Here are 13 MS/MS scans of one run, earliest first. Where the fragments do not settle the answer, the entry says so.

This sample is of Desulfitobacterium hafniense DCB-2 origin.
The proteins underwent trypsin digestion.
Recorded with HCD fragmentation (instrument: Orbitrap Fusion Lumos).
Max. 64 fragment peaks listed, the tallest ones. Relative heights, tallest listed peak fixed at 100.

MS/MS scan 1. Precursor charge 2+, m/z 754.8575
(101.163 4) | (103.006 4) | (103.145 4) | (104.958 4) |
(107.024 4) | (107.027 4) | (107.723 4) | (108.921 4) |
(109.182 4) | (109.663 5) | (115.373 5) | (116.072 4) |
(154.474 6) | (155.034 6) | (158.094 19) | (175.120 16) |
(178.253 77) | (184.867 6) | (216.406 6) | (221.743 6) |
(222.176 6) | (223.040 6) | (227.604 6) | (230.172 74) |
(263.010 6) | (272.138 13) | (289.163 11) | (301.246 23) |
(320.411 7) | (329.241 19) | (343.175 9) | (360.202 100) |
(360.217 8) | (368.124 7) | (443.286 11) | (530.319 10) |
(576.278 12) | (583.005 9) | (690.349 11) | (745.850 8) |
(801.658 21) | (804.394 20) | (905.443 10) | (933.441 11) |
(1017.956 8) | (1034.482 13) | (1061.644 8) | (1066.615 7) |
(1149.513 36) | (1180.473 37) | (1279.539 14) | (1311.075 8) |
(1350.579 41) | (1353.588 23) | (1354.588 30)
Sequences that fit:
#1 [+229.1629]-VGGSC[+57.0215]NETDAGGR (secure)
Annotated peaks: y1-NH3 158.094 | y1 175.120 | cleaved tag 230.172 | y3-NH3 272.138 | y3 289.163 | a1 301.246 | b1 329.241 | y4-NH3 343.175 | y4 360.202 | b3 443.286 | b4 530.319 | y6 576.278 | b5 690.349 | prec-H2O^2 745.850 | b6 804.394 | a7 905.443 | b7 933.441 | b8 1034.482 | b9 1149.513 | y12 1180.473

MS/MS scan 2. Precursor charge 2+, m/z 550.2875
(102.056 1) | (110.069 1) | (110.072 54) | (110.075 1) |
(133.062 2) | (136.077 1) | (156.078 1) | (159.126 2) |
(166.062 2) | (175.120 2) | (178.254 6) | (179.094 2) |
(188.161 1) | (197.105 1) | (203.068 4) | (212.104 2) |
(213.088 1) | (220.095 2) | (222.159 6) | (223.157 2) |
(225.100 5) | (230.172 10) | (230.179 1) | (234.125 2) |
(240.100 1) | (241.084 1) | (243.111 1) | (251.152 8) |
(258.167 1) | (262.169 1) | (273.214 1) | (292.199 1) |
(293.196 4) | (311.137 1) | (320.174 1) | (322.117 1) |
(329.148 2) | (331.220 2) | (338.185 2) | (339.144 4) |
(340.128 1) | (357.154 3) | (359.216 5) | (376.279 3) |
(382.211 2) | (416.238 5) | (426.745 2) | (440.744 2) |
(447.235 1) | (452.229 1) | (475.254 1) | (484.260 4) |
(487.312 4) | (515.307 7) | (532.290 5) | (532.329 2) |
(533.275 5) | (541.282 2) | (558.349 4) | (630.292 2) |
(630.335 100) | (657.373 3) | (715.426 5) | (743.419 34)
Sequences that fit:
#1 [+229.1629]-EGVDLHSN (secure)
Annotated peaks: Imm-E 102.056 | Imm-H 110.072 | y1 133.062 | internal HS-CO 197.105 | y2-NH3 203.068 | y2 220.095 | internal LH-CO 223.157 | internal HS 225.100 | cleaved tag 230.172 | internal LH 251.152 | internal LHS-H2O 320.174 | a1 331.220 | internal LHS 338.185 | y3-H2O 339.144 | y3-NH3 340.128 | y3 357.154 | b1 359.216 | b2 416.238 | b6^2 440.744 | y4-H2O 452.229 | b7-H2O^2 475.254 | b7^2 484.260 | a3 487.312 | b3 515.307 | prec-H2O^2 541.282 | b4 630.335 | a5 715.426 | b5 743.419

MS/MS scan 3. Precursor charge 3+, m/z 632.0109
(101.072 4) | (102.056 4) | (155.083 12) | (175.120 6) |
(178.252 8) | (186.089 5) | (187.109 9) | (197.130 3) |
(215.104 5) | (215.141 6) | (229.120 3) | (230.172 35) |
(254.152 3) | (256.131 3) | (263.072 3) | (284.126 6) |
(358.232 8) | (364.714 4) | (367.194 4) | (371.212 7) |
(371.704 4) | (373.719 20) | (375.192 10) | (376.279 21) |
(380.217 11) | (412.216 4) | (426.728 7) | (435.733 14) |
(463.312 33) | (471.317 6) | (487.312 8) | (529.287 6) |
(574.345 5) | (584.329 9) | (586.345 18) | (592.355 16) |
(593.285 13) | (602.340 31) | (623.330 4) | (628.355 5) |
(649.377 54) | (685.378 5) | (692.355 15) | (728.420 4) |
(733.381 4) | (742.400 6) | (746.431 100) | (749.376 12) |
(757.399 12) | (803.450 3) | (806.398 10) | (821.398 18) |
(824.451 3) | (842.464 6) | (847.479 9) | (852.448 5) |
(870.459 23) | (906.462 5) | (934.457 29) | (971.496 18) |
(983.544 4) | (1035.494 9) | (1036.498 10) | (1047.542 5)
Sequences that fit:
#1 [+229.1629]-QLDM[+31.9898]GQLTPGESK[+229.1629] (probable)
Annotated peaks: Imm-Q 101.072 | Imm-E 102.056 | internal PG 155.083 | internal GQ 186.089 | internal LT-H2O 197.130 | internal LT 215.141 | internal LD 229.120 | cleaved tag 230.172 | internal TPG 256.131 | internal PGE 284.126 | b1 358.232 | y5-H2O^2 364.714 | y5^2 373.719 | y1 376.279 | y2 463.312 | b2 471.317 | y3-H2O 574.345 | b3 586.345 | y3 592.355 | y4 649.377 | y5-H2O 728.420 | y5 746.431 | b4 749.376 | b5 806.398 | y6 847.479 | a6 906.462 | b6 934.457 | b7 1047.542

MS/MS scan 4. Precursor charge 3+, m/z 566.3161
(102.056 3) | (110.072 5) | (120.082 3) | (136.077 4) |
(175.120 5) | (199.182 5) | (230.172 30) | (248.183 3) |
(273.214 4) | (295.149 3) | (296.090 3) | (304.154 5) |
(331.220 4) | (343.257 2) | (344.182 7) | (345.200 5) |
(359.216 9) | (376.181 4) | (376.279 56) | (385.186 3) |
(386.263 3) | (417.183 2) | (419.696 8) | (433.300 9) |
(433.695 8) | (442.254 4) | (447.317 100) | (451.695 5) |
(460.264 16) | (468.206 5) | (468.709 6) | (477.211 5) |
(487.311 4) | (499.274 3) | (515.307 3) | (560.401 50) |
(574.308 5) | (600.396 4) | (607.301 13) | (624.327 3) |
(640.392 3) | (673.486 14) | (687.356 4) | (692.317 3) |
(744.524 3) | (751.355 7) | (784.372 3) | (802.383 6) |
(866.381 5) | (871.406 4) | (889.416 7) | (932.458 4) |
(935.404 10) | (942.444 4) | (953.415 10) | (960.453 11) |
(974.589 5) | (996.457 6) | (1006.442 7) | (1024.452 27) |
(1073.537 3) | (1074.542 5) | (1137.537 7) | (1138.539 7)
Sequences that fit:
#1 [+229.1629]-ETM[+31.9898]QDSALIAK[+229.1629] (probable)
Annotated peaks: Imm-E 102.056 | cleaved tag 230.172 | a1 331.220 | b1 359.216 | y1 376.279 | b2-H2O 442.254 | y2 447.317 | b2 460.264 | y3 560.401 | y4 673.486 | y5 744.524 | b4 751.355 | b5 866.381 | b6-H2O 935.404 | b6 953.415 | a7 996.457 | b7-H2O 1006.442 | b7 1024.452 | b8 1137.537 | b8 M+1 1138.539

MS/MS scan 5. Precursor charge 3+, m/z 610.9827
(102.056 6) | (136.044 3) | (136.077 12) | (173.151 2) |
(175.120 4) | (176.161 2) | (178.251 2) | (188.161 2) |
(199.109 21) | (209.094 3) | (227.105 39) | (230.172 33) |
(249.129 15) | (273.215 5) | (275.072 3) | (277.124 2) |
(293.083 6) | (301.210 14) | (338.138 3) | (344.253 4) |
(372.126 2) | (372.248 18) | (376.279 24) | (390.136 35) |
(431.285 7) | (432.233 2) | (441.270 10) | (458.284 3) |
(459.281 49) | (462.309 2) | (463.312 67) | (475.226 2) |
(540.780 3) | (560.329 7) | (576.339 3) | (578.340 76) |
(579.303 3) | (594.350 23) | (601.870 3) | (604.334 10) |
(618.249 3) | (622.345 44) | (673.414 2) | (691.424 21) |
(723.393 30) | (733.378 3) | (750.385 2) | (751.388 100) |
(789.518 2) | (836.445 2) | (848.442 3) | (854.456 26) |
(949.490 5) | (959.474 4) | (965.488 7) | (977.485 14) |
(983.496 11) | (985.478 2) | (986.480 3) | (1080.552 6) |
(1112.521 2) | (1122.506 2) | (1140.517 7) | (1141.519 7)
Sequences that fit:
#1 [+229.1629]-AASYEPEM[+31.9898]IDSK[+229.1629] (probable)
Annotated peaks: Imm-E 102.056 | Imm-Y 136.077 | internal EP-CO 199.109 | internal EP-H2O 209.094 | internal EP 227.105 | cleaved tag 230.172 | internal M[+31.9898]I-CO 249.129 | a1 273.215 | internal EM[+31.9898]-H2O 275.072 | internal M[+31.9898]I 277.124 | internal EM[+31.9898] 293.083 | b1 301.210 | a2 344.253 | internal PEM[+31.9898]-H2O 372.126 | b2 372.248 | y1 376.279 | internal PEM[+31.9898] 390.136 | a3 431.285 | b3-H2O 441.270 | b3 459.281 | y2 463.312 | y7^2 540.780 | y3-H2O 560.329 | y3 578.340 | a4 594.350 | b4-H2O 604.334 | internal PEM[+31.9898]ID 618.249 | b4 622.345 | y4-H2O 673.414 | y4 691.424 | a5 723.393 | b5-H2O 733.378 | b5 751.388 | y5-H2O 836.445 | b6 848.442 | y5 854.456 | a7 949.490 | b7-H2O 959.474 | y6-H2O 965.488 | b7 977.485 | y6 983.496 | y7 1080.552 | a8 1112.521 | b8-H2O 1122.506 | b8 1140.517 | b8 M+1 1141.519

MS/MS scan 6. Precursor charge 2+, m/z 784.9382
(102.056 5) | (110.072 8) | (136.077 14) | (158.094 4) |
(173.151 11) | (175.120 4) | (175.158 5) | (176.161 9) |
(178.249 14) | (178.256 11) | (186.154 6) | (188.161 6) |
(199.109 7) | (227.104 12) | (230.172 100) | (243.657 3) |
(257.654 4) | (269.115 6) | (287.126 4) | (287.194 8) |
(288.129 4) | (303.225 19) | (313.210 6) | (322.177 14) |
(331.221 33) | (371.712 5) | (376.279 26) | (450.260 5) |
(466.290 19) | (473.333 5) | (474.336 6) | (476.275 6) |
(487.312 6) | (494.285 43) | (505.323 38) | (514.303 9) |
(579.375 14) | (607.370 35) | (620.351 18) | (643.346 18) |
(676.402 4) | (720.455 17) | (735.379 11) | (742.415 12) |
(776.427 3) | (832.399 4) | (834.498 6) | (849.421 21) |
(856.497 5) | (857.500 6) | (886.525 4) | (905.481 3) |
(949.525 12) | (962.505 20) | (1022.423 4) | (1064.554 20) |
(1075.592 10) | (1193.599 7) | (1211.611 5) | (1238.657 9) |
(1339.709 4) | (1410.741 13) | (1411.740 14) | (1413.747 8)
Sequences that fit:
#1 [+229.1629]-TYLLNN[+0.9840]DEK[+229.1629] (secure)
Annotated peaks: Imm-E 102.056 | Imm-Y 136.077 | cleaved tag 230.172 | a1 303.225 | b1 331.221 | y1 376.279 | a2 466.290 | b2-H2O 476.275 | y2-H2O 487.312 | b2 494.285 | y2 505.323 | a3 579.375 | b3 607.370 | y3 620.351 | b4 720.455 | y4 735.379 | prec-NH3^2 776.427 | y5-NH3 832.399 | b5 834.498 | y5 849.421 | b6 949.525 | y6 962.505 | b7 1064.554 | y7 1075.592 | b8 1193.599 | y8 1238.657

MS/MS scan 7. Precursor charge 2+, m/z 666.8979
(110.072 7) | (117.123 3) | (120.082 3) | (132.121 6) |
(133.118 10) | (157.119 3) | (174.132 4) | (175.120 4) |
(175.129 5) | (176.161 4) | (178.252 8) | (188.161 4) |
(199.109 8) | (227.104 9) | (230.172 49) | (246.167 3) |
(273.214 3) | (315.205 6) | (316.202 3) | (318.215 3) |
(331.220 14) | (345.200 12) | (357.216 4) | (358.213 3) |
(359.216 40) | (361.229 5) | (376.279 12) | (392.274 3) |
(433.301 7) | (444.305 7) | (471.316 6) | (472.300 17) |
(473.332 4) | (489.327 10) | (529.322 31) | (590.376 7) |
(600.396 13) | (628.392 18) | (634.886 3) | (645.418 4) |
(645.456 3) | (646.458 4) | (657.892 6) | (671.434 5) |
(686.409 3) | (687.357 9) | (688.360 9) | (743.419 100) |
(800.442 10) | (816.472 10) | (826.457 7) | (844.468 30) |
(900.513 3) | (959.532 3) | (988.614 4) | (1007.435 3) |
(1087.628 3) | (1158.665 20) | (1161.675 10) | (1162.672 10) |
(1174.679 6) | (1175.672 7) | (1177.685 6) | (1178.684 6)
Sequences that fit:
#1 [+229.1629]-ELGVDTP[+15.9949]K[+229.1629] (favoured)
Annotated peaks: cleaved tag 230.172 | a1 331.220 | b1 359.216 | y1 376.279 | a2 444.305 | y2-H2O 471.316 | b2 472.300 | y2 489.327 | b3 529.322 | y3 590.376 | a4 600.396 | b4 628.392 | prec-H2O^2 657.892 | b5 743.419 | a6 816.472 | b6-H2O 826.457 | b6 844.468

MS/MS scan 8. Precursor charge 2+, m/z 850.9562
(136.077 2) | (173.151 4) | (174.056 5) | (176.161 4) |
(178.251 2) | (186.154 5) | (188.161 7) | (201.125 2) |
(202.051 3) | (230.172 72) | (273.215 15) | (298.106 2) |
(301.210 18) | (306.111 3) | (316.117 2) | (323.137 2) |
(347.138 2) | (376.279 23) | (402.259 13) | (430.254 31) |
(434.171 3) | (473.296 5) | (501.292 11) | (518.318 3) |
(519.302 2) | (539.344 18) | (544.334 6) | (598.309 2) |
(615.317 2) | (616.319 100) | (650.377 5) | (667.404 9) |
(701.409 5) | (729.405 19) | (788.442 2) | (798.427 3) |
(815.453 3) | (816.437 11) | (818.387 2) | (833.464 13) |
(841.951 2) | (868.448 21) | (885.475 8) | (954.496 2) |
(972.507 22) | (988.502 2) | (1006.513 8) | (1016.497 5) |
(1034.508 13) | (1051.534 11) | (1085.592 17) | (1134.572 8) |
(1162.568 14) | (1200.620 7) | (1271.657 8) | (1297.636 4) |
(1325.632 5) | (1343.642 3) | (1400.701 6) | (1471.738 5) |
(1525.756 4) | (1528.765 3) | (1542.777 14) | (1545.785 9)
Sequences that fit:
#1 [+229.1629]-AEADISW[+31.9898]QYK[+229.1629] (probable)
Annotated peaks: Imm-Y 136.077 | internal IS 201.125 | cleaved tag 230.172 | a1 273.215 | internal EAD-H2O 298.106 | b1 301.210 | internal SW[+31.9898] 306.111 | internal EAD 316.117 | internal W[+31.9898]Q 347.138 | y1 376.279 | a2 402.259 | b2 430.254 | internal SW[+31.9898]Q 434.171 | a3 473.296 | b3 501.292 | y2 539.344 | b4-H2O 598.309 | b4 616.319 | y3-NH3 650.377 | y3 667.404 | a5 701.409 | b5 729.405 | a6 788.442 | b6-H2O 798.427 | b6 816.437 | prec-H2O^2 841.951 | y4-NH3 868.448 | y4 885.475 | y5-H2O 954.496 | y5 972.507 | a7 1006.513 | b7-H2O 1016.497 | b7 1034.508 | y6 1085.592 | a8 1134.572 | b8 1162.568 | y7 1200.620 | y8 1271.657 | a9 1297.636 | b9 1325.632 | y9 1400.701

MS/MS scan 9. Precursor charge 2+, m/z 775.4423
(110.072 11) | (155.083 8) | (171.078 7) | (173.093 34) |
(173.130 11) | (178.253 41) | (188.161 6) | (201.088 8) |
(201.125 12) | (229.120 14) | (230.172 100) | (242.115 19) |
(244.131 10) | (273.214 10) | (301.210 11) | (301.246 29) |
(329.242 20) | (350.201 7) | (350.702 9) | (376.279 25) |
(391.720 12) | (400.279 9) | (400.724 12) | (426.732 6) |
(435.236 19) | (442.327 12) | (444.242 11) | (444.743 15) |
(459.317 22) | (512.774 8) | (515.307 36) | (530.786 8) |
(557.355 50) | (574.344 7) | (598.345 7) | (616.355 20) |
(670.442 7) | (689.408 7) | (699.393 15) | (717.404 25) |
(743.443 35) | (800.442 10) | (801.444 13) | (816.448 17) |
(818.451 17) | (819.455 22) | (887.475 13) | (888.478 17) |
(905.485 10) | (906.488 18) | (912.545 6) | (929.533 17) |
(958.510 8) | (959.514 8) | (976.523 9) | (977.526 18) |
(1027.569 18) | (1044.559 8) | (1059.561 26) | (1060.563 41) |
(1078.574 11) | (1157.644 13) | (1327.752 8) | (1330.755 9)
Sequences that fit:
#1 [+229.1629]-VLDIGGQDM[+15.9949]K[+229.1629] (secure)
Annotated peaks: cleaved tag 230.172 | a1 301.246 | b1 329.242 | y1 376.279 | b2 442.327 | y2-CH4SO 459.317 | b3 557.355 | y3-CH4SO 574.344 | b4 670.442 | prec-CH4SO^2 743.443 | y6-CH4SO 816.448 | b7 912.545 | y7-CH4SO 929.533 | b8 1027.569 | y8-CH4SO 1044.559 | y9-CH4SO 1157.644

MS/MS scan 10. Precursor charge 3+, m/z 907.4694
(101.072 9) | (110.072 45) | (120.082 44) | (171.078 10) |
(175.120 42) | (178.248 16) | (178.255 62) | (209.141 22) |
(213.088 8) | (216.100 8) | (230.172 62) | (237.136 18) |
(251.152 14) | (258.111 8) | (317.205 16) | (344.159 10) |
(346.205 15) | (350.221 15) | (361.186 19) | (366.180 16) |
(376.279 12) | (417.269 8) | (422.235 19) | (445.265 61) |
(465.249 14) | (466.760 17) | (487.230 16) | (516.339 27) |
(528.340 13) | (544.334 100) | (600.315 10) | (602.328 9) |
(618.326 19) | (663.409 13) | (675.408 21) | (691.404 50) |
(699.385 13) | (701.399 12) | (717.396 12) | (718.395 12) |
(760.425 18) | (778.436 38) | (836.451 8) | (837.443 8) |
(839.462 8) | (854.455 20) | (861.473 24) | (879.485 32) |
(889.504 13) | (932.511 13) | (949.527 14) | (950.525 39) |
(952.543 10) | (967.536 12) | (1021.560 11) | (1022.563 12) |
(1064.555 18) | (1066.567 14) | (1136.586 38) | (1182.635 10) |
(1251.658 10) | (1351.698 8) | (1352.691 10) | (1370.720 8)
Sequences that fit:
#1 [+229.1629]-SQVFSTAADSQTSVDIH[+15.9949]VLQGER (uncertain)
Annotated peaks: Imm-Q 101.072 | Imm-H 110.072 | Imm-F 120.082 | y1 175.120 | internal SQ 216.100 | cleaved tag 230.172 | internal AAD 258.111 | b1 317.205 | y3-NH3 344.159 | y3 361.186 | a2 417.269 | b2 445.265 | a3 516.339 | b3 544.334 | y5 602.328 | a4 663.409 | b4 691.404 | y6 701.399 | b5-H2O 760.425 | b5 778.436 | y7-H2O 836.451 | y7 854.455 | b6-H2O 861.473 | b6 879.485 | b7-H2O 932.511 | y8-H2O 949.527 | b7 950.525 | y8 967.536 | b8 1021.560 | b8 M+1 1022.563 | y9-H2O 1064.555 | b9 1136.586 | y12-H2O 1351.698 | y12-NH3 1352.691

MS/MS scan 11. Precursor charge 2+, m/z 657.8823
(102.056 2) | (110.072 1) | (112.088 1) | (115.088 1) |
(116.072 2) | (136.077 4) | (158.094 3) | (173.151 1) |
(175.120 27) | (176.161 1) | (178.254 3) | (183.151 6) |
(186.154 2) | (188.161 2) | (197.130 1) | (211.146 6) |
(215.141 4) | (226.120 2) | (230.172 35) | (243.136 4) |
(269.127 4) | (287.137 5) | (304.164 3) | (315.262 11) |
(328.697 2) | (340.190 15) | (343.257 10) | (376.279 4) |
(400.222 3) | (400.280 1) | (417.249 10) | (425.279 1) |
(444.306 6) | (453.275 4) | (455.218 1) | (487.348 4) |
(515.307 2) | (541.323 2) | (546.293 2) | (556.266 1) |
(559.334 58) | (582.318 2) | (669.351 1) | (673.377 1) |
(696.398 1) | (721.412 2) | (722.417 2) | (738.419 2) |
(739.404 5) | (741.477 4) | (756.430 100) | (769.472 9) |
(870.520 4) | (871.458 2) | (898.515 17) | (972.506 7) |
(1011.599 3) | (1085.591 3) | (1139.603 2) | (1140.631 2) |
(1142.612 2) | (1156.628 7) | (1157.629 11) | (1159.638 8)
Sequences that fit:
#1 [+229.1629]-ITDPLEIER (secure)
Annotated peaks: Imm-E 102.056 | Imm-R-NH3 112.088 | y1-NH3 158.094 | y1 175.120 | internal PL-CO 183.151 | internal PL 211.146 | internal LE-CO 215.141 | cleaved tag 230.172 | internal LE 243.136 | y2-NH3 287.137 | y2 304.164 | a1 315.262 | internal PLE 340.190 | b1 343.257 | y3-NH3 400.222 | y3 417.249 | b2 444.306 | internal PLEI 453.275 | internal DPLE 455.218 | b3-H2O 541.323 | y4 546.293 | b3 559.334 | internal PLEIE 582.318 | y6-H2O 738.419 | y6-NH3 739.404 | a5 741.477 | y6 756.430 | b5 769.472 | a6 870.520 | y7 871.458 | b6 898.515 | y8 972.506 | b7 1011.599

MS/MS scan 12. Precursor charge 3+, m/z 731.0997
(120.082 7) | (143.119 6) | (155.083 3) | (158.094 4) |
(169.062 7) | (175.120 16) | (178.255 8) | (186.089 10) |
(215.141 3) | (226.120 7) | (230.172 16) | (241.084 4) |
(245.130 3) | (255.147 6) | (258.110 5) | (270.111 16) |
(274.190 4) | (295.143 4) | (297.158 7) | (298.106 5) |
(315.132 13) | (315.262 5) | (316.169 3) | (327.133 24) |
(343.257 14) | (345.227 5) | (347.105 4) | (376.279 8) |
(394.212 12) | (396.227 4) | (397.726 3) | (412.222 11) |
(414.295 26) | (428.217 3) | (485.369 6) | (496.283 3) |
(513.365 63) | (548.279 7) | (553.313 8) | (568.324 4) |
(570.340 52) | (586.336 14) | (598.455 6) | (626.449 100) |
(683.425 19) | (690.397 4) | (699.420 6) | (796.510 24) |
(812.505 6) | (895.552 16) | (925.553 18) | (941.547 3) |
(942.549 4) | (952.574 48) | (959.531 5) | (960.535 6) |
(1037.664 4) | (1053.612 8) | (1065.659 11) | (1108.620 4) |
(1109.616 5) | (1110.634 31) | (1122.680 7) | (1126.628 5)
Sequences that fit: no reliable match

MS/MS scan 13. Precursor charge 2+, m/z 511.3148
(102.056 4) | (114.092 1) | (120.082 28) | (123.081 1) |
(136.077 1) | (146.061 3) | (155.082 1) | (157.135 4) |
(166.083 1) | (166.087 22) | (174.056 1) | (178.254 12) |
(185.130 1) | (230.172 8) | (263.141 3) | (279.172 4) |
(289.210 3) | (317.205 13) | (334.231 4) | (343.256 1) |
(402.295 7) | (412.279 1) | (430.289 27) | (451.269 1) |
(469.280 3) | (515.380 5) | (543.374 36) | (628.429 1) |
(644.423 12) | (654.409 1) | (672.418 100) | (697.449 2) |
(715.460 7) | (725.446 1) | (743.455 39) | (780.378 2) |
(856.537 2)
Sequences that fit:
#1 [+229.1629]-SLLEALF (secure)
Annotated peaks: Imm-E 102.056 | Imm-F 120.082 | internal AL-CO 157.135 | y1 166.087 | internal AL 185.130 | cleaved tag 230.172 | y2 279.172 | a1 289.210 | b1 317.205 | a2 402.295 | b2-H2O 412.279 | b2 430.289 | a3 515.380 | b3 543.374 | a4 644.423 | b4-H2O 654.409 | b4 672.418 | a5 715.460 | b5-H2O 725.446 | b5 743.455 | b6 856.537